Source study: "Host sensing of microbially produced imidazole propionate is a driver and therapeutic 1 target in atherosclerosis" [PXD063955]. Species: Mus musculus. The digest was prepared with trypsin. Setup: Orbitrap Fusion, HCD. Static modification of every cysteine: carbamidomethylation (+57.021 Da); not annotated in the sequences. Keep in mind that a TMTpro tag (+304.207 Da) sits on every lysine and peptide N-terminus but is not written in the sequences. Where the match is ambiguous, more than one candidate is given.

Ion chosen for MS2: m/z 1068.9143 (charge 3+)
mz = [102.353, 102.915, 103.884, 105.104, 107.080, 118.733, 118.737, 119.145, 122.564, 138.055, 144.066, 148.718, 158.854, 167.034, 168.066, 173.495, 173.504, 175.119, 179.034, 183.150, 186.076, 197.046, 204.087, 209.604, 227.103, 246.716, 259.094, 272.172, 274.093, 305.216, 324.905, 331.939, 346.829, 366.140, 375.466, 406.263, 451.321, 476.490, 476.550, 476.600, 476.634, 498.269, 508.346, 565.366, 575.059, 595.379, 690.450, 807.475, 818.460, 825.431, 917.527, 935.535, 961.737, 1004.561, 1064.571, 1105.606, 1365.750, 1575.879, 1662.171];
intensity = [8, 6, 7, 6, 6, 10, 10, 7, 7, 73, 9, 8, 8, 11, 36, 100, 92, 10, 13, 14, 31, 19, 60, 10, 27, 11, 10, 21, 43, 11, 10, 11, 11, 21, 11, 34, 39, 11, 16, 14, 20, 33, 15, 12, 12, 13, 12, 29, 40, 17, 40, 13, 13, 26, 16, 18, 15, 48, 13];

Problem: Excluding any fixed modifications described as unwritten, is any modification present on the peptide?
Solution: Modifications to report: none.

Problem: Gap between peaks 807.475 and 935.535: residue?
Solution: The gap equals 128.060 and corresponds to glutamine (Q), which has a residue mass of 128.059.

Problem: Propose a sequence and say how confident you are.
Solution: TPESVVSTGPELQPLTSIEQPVIPEPR
Confidence: very strong

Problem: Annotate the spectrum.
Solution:
175.12: y1+
272.17: y2+
305.22: tag ion
406.26: b1+
498.27: y4+
807.48: y7+
818.46: b5+
917.53: b6+
935.54: y8+
1004.56: b7+
1064.57: y9+
1105.61: b8+
1365.75: y12+
1575.88: y14+

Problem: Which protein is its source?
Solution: Mediator of DNA damage checkpoint protein 1 (Mdc1, Q5PSV9), residues 1173 to 1199.